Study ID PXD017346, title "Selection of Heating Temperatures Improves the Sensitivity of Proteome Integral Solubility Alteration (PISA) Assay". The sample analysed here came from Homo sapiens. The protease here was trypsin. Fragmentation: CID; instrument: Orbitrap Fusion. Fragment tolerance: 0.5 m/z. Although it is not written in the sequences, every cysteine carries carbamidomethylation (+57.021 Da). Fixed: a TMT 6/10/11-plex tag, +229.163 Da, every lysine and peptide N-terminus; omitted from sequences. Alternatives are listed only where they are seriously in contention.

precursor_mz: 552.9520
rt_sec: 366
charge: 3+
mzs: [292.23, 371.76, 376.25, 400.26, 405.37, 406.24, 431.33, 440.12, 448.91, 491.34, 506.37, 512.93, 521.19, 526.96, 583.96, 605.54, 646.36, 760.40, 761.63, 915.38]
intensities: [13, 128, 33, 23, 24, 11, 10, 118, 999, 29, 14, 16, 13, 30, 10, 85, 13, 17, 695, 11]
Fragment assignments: 376.25 = y1+, 491.34 = y2+, 605.54 = y3+, 371.76 = y4++, 400.26 = y5++, 448.91 = y6++, 761.63 = b4+, 915.38 = b6+, 526.96 = b7++, 440.12 = y6-H2O++ or y6-NH3++
Assignment: TWEDPGHNDK
Probability: 99%
Mods: only the fixed ones
Monoisotopic mass: 1655.8309 Da
Mass error: +2.0 ppm
Bond coverage: 6 of 9
From protein: Inorganic pyrophosphatase (PPA1, Q15181)
Organism: Homo sapiens
Cleavage: one end was not made by the enzyme
Residues whose order the peaks leave open: T1-D4